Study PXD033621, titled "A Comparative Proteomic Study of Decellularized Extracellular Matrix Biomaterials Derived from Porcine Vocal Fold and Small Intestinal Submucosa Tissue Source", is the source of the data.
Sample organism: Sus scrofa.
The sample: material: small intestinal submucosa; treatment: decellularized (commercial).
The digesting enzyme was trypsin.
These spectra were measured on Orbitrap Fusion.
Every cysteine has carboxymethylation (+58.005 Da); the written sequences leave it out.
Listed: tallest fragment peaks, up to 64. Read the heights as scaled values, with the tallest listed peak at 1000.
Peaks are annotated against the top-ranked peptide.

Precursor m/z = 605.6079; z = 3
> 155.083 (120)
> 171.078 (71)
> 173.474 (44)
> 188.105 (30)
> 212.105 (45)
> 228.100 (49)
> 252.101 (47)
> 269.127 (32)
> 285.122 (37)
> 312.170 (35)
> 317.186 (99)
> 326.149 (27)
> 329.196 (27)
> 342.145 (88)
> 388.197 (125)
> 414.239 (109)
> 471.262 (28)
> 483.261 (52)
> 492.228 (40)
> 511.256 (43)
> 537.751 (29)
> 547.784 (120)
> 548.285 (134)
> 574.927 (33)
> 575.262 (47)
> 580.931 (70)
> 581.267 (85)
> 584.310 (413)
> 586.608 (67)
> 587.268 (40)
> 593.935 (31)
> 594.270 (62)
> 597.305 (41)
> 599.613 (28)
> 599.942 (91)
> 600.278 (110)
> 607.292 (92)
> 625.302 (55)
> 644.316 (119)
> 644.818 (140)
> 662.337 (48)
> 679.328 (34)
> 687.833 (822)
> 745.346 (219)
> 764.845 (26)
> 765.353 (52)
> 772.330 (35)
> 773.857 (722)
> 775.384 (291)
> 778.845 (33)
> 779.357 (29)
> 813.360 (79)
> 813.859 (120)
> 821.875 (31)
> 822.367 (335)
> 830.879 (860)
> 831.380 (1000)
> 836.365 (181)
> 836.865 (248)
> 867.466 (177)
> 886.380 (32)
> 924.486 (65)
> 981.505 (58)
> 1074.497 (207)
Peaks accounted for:
| m/z | ion |
|---|---|
| 492.228 | y4 |
| 662.337 | y6 +GL |
| 775.384 | y7 +P[Oxidation] |
| 388.197 | y7^2 |
| 1074.497 | y10 +P[Oxidation]GE |
| 537.751 | y10^2 |
| 644.316 | y12^2 +GR |
| 687.833 | y13^2 +S |
| 745.346 | y14^2 +D |
| 773.857 | y15^2 +G |
| 830.879 | y16^2 +N |
| 586.608 | y17^3 +P |
| 155.083 | b2 +GP |
| 269.127 | b3 +N |
| 326.149 | b4 +G |
| 607.292 | y11-NH3^2 |
| 764.845 | y15-H2O^2 |
| 821.875 | y16-H2O^2 |
| 822.367 | y16-NH3^2 |
| 252.101 | b3-NH3 |
| 599.613 | p-H2O^3 |
| 599.942 | p-NH3^3 |
| 171.078 | internal P[Oxidation]G |
| 212.105 | internal PN |
| 600.278 | p-NH3^3 13C |
| 644.818 | y12^2 13C |
| 831.380 | y16^2 13C |
Proposed sequence: GPNGDSGRP[Oxidation]GEP[Oxidation]GLM[Oxidation]GP[Oxidation]R, 0.70; other, 0.30
Measured neutral mass: 1813.802 Da